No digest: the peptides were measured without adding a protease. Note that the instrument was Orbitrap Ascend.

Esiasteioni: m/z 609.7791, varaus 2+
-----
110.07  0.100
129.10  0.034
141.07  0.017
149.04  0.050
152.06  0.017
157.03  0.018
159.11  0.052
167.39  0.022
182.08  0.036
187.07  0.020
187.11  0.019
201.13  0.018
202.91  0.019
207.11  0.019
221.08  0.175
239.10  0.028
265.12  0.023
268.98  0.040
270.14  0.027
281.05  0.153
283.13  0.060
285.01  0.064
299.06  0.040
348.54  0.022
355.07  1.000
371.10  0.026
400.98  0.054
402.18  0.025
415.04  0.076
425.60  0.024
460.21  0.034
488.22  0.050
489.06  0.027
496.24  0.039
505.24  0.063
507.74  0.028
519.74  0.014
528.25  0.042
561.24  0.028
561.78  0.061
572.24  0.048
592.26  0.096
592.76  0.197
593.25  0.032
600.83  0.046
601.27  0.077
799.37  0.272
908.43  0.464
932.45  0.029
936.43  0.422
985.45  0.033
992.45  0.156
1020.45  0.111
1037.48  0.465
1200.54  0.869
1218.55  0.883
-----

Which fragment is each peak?
ion	m/z
y_1 +Y	182.08
y_2 +T	283.13
b_2 +GE	187.07
b_5 +NDR	572.24
b_7 +LN	799.37
b_8 +H	936.43
b_9 +T	1037.48
y_2-H2O	265.12
y_3-H2O	402.18
y_8-H2O++	507.74
b_8-NH3++	460.21
b_9-NH3	1020.45
a_8	908.43
parent	1218.55
H immonium	110.07

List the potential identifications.
1. GENDRLNHTY	99%

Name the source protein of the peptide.
Girdin (CCDC88A, Q3V6T2), residues 1245 to 1254.

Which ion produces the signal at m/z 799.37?
m/z 799.37 is identified as b_7, representing the first 7 residues (GENDRLN), charge 1+.

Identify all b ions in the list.
b2, b5, b7, b8 and b9.